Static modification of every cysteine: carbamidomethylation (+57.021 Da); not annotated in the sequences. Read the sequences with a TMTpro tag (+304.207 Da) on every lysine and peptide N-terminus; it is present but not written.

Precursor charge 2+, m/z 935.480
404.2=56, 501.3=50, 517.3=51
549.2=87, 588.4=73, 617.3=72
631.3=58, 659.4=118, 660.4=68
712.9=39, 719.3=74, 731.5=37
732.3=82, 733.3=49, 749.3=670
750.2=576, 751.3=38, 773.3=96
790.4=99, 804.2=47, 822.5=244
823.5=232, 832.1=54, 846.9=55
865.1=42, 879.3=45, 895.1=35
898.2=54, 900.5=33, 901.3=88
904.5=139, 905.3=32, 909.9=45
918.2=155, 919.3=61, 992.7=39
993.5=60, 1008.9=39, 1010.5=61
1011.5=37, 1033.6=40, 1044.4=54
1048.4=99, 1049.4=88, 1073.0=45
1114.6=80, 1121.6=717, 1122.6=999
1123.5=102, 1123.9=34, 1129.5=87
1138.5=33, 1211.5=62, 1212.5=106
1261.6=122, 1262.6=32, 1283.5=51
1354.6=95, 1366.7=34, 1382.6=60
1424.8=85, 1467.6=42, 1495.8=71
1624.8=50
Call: VIAAYLGEPFEENN (confident)
Modified residues: only the fixed ones
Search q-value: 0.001
Source protein: Branched-chain amino acid transport ATP-binding protein LivG (KY5_1967, A0A291Q666)
Protein positions: 260-273
Neutral mass: 1868.945 Da
Residues the ladder does not order: L6-G7, P9-N14
Assigned peaks: 749.3 is y6, 1048.4 is y9, 1211.5 is y10, 404.2 is b1, 517.3 is b2, 588.4 is b3, 659.4 is b4, 822.5 is b5, 992.7 is b7, 1121.6 is b8, 732.3 is y6-NH3, 733.3 is y6-NH3 13C

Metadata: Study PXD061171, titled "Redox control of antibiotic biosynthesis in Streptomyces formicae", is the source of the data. Sample: Streptomyces formicae. Sample conditions: material: whole-cell biomass; medium: SFM agar; time: 5 days growth. Enzymatic digestion was performed using trypsin. Measured on Orbitrap Eclipse (CID). Low-resolution MS/MS; allow 0.5 m/z on fragment masses.